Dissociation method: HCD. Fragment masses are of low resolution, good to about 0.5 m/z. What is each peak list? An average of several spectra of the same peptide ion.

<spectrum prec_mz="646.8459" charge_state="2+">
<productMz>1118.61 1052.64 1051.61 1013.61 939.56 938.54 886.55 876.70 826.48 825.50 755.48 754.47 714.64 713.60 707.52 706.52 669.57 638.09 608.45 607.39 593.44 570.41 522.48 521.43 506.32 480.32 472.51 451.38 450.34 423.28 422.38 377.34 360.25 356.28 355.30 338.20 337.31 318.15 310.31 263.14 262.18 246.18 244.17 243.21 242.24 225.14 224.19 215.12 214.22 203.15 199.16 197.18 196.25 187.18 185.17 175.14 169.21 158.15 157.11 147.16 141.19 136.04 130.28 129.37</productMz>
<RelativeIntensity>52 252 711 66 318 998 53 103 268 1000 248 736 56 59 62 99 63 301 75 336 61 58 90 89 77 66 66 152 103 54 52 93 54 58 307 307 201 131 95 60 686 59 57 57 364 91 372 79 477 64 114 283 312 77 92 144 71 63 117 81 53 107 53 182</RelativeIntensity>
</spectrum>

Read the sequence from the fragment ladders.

Precursor m/z 646.8459 at 2+ works out to 1291.677 Da neutral mass.

We read the y series from the C-terminus, starting from water plus a proton (19.018):
y1 175.14: +156.12 = R
y2 262.18: +87.04 = S
y3 377.34: +115.16 = D
y4 506.32: +128.98 = E
y5 607.39: +101.07 = T
y6 754.47: +147.08 = F
y7 825.50: +71.03 = A
y8 938.54: +113.04 = L/I
y9 1051.61: +113.07 = L/I
Gap from the last y ion to MH+: 241.07 = a gap, perhaps K/Q + L/I

For the b series, read from the N-terminus and start from a proton (1.007):
b2 242.24: +241.23 = a gap, perhaps K/Q + L/I
b3 355.30: +113.06 = L/I
b(n) 1118.61: +763.31 = an unread stretch
MH+ - H2O - last b ion: 156.06 = R

These singly charged ions give only part of the sequence: <241.23>LLAFTEDSR. Any L could be I.

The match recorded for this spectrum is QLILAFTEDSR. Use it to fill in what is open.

Gap 241.23 -> QL (241.143)
The peptide's calculated mass is 1291.677 Da.

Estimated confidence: 99%
Labelled peaks: y1-H2O 157.11, y1 175.14, a2 214.22, b2-H2O 224.19, b2 242.24, y2 262.18, b3-H2O 337.31, b3-NH3 338.20, b3 355.30, b3 13C 356.28, y3-NH3 360.25, y3 377.34, b4-H2O 450.34, b4-NH3 451.38, y4 506.32, b5-H2O 521.43, b5-NH3 522.48, y5 607.39, y5 13C 608.45, p-H2O 2+ 638.09, b6-NH3 669.57, y6 754.47, y6 13C 755.48, y7 825.50, y7 13C 826.48, y8 938.54, y8 13C 939.56, b9-H2O 1013.61, y9 1051.61, y9 13C 1052.64, b10 1118.61